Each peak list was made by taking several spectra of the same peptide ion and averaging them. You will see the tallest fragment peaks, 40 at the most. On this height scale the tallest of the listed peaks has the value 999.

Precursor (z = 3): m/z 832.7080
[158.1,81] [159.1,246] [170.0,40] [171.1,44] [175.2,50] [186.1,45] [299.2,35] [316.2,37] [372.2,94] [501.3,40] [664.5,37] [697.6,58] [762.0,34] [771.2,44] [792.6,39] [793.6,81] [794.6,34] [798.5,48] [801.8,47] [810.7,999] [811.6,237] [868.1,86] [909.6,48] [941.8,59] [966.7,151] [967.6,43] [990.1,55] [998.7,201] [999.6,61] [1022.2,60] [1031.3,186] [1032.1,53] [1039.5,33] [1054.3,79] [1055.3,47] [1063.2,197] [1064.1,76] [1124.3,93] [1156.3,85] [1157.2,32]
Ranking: {"NAWENM[+15.9949]DPETERVDEYGLGVR": 0.99}
Backbone bonds with an ion: 10 of 20
Order not shown by the fragments: N1-A2, E4-N5, T10-D14, Y16-V20
What each peak is:
158.1,a2 or y1-NH3
159.1,imm W
175.2,y1
186.1,b2
372.2,b3
664.5,y6
697.6,y12++
762.0,y13++
771.2,y19+++
793.6,y7
794.6,y7 isotope
810.7,y14++
868.1,y15++
941.8,y16++
998.7,y17++ or b16++
1063.2,y18++
1156.3,y19++

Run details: The biological material was derived from Zea mays. Fragmented by HCD. Fragment m/z values are accurate only to about 0.5.